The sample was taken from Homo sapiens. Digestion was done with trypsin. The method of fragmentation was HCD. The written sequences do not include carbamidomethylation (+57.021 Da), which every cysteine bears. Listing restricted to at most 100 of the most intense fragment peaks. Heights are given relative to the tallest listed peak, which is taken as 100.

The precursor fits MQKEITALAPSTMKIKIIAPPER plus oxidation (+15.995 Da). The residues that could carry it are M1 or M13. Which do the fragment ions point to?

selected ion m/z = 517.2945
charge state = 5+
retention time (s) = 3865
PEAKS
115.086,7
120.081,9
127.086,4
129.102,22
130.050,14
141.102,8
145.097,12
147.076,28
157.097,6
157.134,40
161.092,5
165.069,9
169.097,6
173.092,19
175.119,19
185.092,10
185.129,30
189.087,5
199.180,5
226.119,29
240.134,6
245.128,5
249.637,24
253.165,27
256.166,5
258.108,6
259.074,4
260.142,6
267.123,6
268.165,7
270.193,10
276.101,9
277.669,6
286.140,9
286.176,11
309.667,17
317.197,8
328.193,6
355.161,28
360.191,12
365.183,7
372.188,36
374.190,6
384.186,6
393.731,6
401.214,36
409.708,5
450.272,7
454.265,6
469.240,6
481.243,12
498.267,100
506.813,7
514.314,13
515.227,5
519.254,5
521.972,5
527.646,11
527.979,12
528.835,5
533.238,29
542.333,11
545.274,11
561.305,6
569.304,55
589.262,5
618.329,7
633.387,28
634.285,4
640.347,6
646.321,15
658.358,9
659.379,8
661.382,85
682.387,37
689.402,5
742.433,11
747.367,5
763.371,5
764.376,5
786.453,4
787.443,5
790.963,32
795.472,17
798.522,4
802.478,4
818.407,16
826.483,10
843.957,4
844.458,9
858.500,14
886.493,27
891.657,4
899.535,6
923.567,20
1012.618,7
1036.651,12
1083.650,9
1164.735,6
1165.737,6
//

Answer: M1 (M(ox)QKEITALAPSTMKIKIIAPPER). With the modification on M1 there is a fit to b4 at 533.238, y14^2 at 790.963 and b7 at 818.407; with it on M13 there is not.

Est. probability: 0.99
Explained peaks: y1 175.119 | y4^2 249.637 | int ALA 256.166 | b2-NH3 259.074 | b4^2 267.123 | int ITA-H2O 268.165 | b2 276.101 | int PST 286.140 | int ITA 286.176 | b6-H2O^2 365.183 | b6^2 374.190 | y3-NH3 384.186 | y3 401.214 | b7^2 409.708 | b4-CH4SO 469.240 | y4-NH3 481.243 | y4 498.267 | b4-H2O 515.227 | y14^3 527.646 | y14^3 13C 527.979 | b4 533.238 | int PSTMK 545.274 | y5 569.304 | a5 618.329 | b5 646.321 | int PSTMKI 658.358 | y6 682.387 | y13^2 742.433 | b6 747.367 | y14^2 790.963 | y7 795.472 | b7 818.407 | y15^2 826.483 | y8 923.567 | y9 1036.651 | y10 1164.735 | y10 13C 1165.737